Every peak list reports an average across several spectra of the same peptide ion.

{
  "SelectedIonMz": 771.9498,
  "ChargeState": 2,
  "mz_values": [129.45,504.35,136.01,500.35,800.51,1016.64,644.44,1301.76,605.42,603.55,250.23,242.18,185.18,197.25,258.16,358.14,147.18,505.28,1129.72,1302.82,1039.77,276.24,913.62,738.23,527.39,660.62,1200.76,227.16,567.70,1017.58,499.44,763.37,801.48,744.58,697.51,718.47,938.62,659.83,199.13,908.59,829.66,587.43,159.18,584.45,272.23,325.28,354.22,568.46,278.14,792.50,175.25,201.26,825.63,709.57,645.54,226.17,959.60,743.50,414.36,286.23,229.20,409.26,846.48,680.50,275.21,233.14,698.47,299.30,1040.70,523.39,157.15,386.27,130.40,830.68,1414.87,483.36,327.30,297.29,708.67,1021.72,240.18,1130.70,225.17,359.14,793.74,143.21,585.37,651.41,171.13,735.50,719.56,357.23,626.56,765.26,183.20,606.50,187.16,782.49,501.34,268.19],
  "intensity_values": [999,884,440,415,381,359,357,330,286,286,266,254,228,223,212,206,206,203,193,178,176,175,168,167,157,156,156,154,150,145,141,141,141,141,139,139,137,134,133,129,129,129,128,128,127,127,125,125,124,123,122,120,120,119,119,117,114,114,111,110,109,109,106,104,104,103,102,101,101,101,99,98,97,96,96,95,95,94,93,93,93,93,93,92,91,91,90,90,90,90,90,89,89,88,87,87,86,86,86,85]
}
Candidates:
* KLTALGLQITPMEK | 0.99
Elemental formula: C69H123N17O20S
Calculated mass: 1541.8851 Da
Intensity explained: 36%
Bonds covered: 12 of 13
Order not fixed by the main ion series: P11-M12
Annotated peaks:
147.18 → y1
225.17 → b2-NH3
242.18 → b2
276.24 → y2
325.28 → b3-H2O
386.27 → a4
414.36 → b4
499.44 → a5
504.35 → y4
505.28 → y4 isotope
527.39 → b5
584.45 → b6
605.42 → y5
606.50 → y5 isotope
651.41 → y12++
680.50 → b7-NH3
697.51 → b7
718.47 → y6
825.63 → b8
846.48 → y7
938.62 → b9
959.60 → y8
1016.64 → y9
1017.58 → y9 isotope
1021.72 → b10-H2O
1039.77 → b10
1040.70 → b10 isotope
1129.72 → y10
1130.70 → y10 isotope
1200.76 → y11
1301.76 → y12
1302.82 → y12 isotope
1414.87 → y13

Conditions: organism=Zea mays. Precursor fragmentation: HCD. MS2 resolution: low (0.5 m/z tolerance).